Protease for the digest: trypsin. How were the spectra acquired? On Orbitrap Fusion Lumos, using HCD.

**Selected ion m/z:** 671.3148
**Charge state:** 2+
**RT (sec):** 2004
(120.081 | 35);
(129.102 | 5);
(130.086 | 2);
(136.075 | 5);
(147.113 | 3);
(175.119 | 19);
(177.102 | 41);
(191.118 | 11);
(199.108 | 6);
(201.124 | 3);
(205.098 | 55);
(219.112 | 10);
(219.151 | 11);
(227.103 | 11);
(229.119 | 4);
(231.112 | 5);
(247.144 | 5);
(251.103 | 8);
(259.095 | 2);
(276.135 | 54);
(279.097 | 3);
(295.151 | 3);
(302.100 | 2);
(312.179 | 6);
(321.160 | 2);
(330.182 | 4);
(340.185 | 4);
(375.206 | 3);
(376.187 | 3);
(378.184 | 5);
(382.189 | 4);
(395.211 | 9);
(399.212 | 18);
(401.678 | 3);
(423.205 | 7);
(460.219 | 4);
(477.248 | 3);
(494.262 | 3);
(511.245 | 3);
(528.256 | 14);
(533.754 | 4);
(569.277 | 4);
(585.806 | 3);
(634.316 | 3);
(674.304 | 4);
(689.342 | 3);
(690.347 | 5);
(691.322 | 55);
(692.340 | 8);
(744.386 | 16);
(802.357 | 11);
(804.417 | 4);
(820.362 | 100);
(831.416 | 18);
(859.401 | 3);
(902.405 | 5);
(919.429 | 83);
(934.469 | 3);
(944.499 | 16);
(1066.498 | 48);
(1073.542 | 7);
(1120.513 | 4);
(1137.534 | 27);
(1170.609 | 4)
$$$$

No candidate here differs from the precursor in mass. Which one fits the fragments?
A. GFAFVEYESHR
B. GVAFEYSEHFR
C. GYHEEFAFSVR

Which one? A, GFAFVEYESHR. Matched b and y ions stand at 15 for A, 2 for B and 1 for C.

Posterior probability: 0.99
Assignments:
- 120.081: immonium F
- 136.075: immonium Y
- 175.119: y1
- 177.102: a2
- 191.118: int(FA-CO)
- 201.124: int(VE-CO)
- 205.098: b2
- 219.112: int(FA)
- 219.151: int(FV-CO)
- 229.119: int(VE)
- 247.144: int(FV)
- 276.135: b3
- 295.151: y2-NH3
- 312.179: y2
- 376.187: int(FVE)
- 382.189: y3-NH3
- 395.211: a4
- 399.212: y3
- 401.678: y6-H2O²⁺
- 423.205: b4
- 460.219: y7²⁺
- 528.256: y4
- 533.754: y8²⁺
- 569.277: y9²⁺
- 691.322: y5
- 802.357: y6-H2O
- 820.362: y6
- 902.405: y7-NH3
- 919.429: y7
- 1066.498: y8
- 1120.513: y9-NH3
- 1137.534: y9